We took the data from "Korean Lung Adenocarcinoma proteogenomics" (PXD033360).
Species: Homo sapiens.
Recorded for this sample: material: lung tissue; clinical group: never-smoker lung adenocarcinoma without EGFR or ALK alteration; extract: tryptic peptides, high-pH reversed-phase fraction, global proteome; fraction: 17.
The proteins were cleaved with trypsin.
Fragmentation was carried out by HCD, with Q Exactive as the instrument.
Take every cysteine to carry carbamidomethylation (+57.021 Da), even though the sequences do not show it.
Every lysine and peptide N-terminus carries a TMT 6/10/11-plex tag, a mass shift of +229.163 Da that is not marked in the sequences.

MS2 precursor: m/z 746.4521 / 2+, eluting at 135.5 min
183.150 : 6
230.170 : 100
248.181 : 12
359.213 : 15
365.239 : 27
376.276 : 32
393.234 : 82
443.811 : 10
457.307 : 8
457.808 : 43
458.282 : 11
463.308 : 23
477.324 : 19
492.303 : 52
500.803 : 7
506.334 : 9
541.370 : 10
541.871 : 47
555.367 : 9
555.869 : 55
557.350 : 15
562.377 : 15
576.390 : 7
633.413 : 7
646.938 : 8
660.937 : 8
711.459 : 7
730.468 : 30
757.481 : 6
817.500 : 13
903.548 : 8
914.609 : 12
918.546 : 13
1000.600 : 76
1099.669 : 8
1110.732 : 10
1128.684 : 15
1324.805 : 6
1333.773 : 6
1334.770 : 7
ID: YVPGVGNVTK (firm)
Mods: only the fixed ones
Chemical formula: C63[13C]8H116N14[15N]2O18
Calculated monoisotopic mass: 1490.8863 Da
Precursor error: +2.3 ppm
Matched intensity: 49%
Cleavages seen: 6 of 9
Protein's organism: Homo sapiens
Stretches of unproven order: G4-N7
Annotation:
- 376.276: y1
- 477.324: y2
- 576.390: y3
- 903.548: y7
- 1000.600: y8
- 500.803: y8^2+
- 1099.669: y9
- 393.234: b1
- 492.303: b2
- 365.239: a1
- 230.170: tag ion